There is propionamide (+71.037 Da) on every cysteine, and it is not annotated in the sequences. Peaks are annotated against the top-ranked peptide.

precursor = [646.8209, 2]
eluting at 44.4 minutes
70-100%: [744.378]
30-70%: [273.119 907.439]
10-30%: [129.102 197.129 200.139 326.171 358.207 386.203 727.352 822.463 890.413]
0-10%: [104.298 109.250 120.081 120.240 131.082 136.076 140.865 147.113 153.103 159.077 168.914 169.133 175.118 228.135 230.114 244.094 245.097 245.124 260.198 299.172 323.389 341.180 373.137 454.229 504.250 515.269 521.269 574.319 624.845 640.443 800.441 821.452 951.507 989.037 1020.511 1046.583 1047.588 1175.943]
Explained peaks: 744.378 (y6), 273.119 (b3), 907.439 (b8), 386.203 (b4), 358.207 (a4), 727.352 (y6-NH3), 200.139 (int(NI-CO)), 890.413 (b8-NH3), 228.135 (int(NI)), 136.076 (Imm-Y), 159.077 (b2), 245.124 (a3), 131.082 (a2), 230.114 (y2), 299.172 (int(ANI)), 454.229 (y7 2+), 120.081 (Imm-F), 515.269 (y4-H2O)
Putative peptide: SANIYPNFRPN
Reliability: high
Mods: none | Theoretical neutral mass: 1291.6309 Da | Mass error: -2.9 ppm | Explained intensity: 64% | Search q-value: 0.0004 | Measured neutral mass: 1291.627 Da | Termini: one end was not made by the enzyme | Residues the ladder does not order: S1-A2, P6-F8, P10-N11

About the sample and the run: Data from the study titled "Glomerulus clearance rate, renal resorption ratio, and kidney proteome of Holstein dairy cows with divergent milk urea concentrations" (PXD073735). The biological source of the sample is Bos taurus. The study asks why Holstein dairy cows with high milk urea concentrations have lower renal clearance of urea, uric acid and creatinine. It compares renal clearance and the kidney cortex and medulla proteome of 9 high-milk-urea cows with 9 low-milk-urea cows kept on the same diet. Recorded for this sample: strain: German Holstein; material: kidney cortex and medulla; medium: total mixed ration, 15% crude protein. The digesting enzyme was trypsin. Instrument for these spectra: Q Exactive HF.